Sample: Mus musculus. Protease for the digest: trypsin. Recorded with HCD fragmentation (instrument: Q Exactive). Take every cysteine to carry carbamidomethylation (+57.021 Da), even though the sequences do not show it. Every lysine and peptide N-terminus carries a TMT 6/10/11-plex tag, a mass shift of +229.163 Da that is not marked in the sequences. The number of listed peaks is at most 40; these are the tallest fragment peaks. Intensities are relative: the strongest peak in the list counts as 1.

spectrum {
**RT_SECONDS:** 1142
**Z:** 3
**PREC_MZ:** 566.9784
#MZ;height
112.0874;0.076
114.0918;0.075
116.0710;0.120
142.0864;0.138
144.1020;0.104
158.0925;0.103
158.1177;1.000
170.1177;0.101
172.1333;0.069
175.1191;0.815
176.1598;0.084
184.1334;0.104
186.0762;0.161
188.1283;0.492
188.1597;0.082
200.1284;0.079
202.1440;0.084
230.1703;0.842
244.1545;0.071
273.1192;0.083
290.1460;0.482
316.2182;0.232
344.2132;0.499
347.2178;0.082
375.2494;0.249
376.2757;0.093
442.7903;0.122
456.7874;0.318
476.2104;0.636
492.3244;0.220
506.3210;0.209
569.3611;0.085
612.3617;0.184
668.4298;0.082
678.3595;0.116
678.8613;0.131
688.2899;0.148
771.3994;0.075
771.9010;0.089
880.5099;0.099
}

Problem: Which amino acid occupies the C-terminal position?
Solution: Arginine (R).

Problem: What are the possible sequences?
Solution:
1. NPNKVPDGEDR | confident, 99%

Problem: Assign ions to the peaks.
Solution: 112.0874: imm. R-17, 158.0925: y1-17, 175.1191: y1, 230.1703: whole tag, 273.1192: y2-17, 290.1460: y2, 316.2182: a1, 344.2132: b1, 456.7874: b4(2+), 476.2104: y4, 506.3210: b5(2+), 569.3611: PNK internal, 612.3617: b7(2+), 668.4298: PNKV internal, 678.3595: y10(2+), 678.8613: y10(2+)+i, 688.2899: y6, 880.5099: PNKVPD internal